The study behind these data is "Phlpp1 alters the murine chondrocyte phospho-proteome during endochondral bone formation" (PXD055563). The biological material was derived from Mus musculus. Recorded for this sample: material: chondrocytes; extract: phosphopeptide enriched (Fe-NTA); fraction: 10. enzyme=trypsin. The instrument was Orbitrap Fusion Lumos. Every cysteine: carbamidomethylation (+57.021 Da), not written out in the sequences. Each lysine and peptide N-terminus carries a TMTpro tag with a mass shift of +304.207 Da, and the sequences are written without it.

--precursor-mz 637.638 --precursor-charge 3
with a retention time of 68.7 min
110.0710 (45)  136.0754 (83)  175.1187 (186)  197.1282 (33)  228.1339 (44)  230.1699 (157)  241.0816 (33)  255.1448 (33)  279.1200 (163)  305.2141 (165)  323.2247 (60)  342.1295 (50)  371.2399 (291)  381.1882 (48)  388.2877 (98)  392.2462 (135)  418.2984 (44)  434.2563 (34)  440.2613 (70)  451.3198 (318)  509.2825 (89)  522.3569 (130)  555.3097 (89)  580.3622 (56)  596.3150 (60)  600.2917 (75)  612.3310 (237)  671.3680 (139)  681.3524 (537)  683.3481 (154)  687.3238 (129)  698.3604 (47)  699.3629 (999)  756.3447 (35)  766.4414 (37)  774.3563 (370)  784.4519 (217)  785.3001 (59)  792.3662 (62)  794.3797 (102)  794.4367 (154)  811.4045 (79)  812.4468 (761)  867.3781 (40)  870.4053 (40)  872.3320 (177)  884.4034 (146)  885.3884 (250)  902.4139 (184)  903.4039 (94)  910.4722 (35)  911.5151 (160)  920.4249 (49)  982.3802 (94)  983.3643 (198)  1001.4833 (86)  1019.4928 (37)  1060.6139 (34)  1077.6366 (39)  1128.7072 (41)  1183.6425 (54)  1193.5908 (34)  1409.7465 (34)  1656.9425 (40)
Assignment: SYGSLVQSSCS[Phospho]PVR
Reliability: very high
Chemical formula: C71[13C]7H129N20[15N]2O29PS; Calculated monoisotopic mass: 1909.8930 Da; Protein's organism: Mus musculus; Precursor neutral mass: 1909.892 Da; Order not fixed by the main ion series: S9-S11, P12-V13
Assigned peaks:
ion	m/z
y1	175.1187
y3	371.2399
y6	785.3001
y7	872.3320
b1	392.2462
b2	555.3097
b3	612.3310
b4	699.3629
b5	812.4468
b6	911.5151
y4-H3PO4	440.2613
y5-H3PO4	600.2917
y6-H3PO4	687.3238
y7-H3PO4	774.3563
y8-H3PO4	902.4139
y8-H2O	982.3802
y8-NH3	983.3643
y9-H3PO4	1001.4833
b4-H2O	681.3524
b5-H2O	794.4367
a4	671.3680
a5	784.4519
int(PV)	197.1282
int(VQ)	228.1339
imm Y	136.0754
cleaved tag	305.2141